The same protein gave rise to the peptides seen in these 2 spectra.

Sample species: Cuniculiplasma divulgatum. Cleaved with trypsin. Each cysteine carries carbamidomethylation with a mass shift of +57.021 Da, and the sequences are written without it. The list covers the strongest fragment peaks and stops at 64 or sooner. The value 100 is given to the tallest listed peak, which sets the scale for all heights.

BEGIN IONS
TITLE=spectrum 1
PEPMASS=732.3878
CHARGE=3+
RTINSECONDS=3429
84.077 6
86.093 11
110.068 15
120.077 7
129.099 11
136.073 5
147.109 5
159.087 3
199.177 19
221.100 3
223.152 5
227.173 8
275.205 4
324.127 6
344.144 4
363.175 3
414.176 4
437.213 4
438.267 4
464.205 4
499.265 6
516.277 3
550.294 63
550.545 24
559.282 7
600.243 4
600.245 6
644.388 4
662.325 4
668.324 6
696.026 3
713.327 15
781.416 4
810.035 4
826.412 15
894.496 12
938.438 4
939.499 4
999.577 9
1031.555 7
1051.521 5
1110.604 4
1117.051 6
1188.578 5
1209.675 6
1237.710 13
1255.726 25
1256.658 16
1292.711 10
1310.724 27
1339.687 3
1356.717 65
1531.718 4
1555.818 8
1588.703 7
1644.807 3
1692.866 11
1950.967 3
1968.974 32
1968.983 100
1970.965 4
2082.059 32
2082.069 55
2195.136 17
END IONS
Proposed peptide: LLFEHGEIPQHIIDDYKK (high, 99%)
Annotation:
mz,ion
199.177,a2
227.173,b2
275.205,y2
344.144,internal IDD
363.175,internal PQH
414.176,internal FEH
437.213,internal HGEI
438.267,y3
516.277,y8++
668.324,y5
781.416,y6
826.412,b7
894.496,y7
939.499,b8
1031.555,y8
1256.658,y10
1555.818,y13
1692.866,y14
1950.967,y16-H2O
1968.983,y16
2082.069,y17

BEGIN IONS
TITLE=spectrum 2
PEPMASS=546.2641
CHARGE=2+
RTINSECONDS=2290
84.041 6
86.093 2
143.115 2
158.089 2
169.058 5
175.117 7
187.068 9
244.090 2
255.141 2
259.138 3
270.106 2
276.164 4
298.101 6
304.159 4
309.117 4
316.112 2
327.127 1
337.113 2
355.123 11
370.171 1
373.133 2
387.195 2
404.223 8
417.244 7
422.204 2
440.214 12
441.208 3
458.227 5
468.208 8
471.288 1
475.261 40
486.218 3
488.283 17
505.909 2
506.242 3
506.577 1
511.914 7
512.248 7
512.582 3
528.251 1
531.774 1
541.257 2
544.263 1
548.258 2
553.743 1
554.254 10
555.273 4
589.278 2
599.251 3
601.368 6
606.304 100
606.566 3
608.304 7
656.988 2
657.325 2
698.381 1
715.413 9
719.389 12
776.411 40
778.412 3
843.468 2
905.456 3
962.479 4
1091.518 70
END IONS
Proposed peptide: EGEGIMAQTR (high, 99%)
Annotation:
mz,ion
169.058,b2-H2O
175.117,y1
187.068,b2
244.090,internal GEG
259.138,y2-NH3
276.164,y2
298.101,b3-H2O
316.112,b3
355.123,b4-H2O
373.133,b4
387.195,y3-NH3
404.223,y3
458.227,y4-NH3
468.208,b5-H2O
475.261,y4
486.218,b5
589.278,y5-NH3
599.251,b6-H2O
606.304,y5
719.389,y6
776.411,y7
905.456,y8
962.479,y9
1091.518,prec

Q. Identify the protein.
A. Elongation factor 1-alpha (tuf, A0A1N5VKZ6).

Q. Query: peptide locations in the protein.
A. LLFEHGEIPQHIIDDYKK (27-44), EGEGIMAQTR (120-129).

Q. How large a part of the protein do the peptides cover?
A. Of the 424 residues in the protein, the peptides cover 28, or 7%.